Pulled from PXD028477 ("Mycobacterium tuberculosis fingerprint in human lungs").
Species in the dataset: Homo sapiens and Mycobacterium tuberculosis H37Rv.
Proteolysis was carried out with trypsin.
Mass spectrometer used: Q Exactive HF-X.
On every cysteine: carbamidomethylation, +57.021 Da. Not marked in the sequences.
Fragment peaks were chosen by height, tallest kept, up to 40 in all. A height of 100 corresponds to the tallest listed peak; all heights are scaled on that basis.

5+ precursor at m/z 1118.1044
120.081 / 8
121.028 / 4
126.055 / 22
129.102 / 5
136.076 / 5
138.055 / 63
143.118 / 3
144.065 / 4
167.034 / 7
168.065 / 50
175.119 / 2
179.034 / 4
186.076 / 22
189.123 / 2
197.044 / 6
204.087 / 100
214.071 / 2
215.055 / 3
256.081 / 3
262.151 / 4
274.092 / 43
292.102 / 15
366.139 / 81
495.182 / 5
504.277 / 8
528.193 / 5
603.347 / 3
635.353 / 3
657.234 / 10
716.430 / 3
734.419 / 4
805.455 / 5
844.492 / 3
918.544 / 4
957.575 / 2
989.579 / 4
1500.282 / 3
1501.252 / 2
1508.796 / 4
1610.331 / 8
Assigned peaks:
y1	175.119
y2	262.151
y4	504.277
y5	603.347
y6	716.430
y7	844.492
y8	957.575
b6	635.353
b7	734.419
b8	805.455
b9	918.544
b10	989.579
oxonium HexNAc fragment	138.055
oxonium HexNAc fragment	144.065
oxonium HexNAc-2H2O	168.065
oxonium HexNAc-H2O	186.076
oxonium HexNAc	204.087
oxonium NeuAc-H2O	274.092
oxonium NeuAc	292.102
oxonium HexHexNAc	366.139
oxonium Hex2HexNAc	528.193
oxonium HexHexNAcNeuAc	657.234
Y0^2+	1508.796
Y1^2+	1610.331
immonium F	120.081
immonium Y	136.076
Rank 1: VVHAVEVALATFNAESN(HexNAc5Hex6NeuAc2)GSYLQLVEISR 90%
Monoisotopic mass: 5585.4712 Da; Error: +2.6 ppm; Protein match: Alpha-2-HS-glycoprotein (AHSG, P12763); Organism: Bos taurus; Precursor neutral mass: 5585.486 Da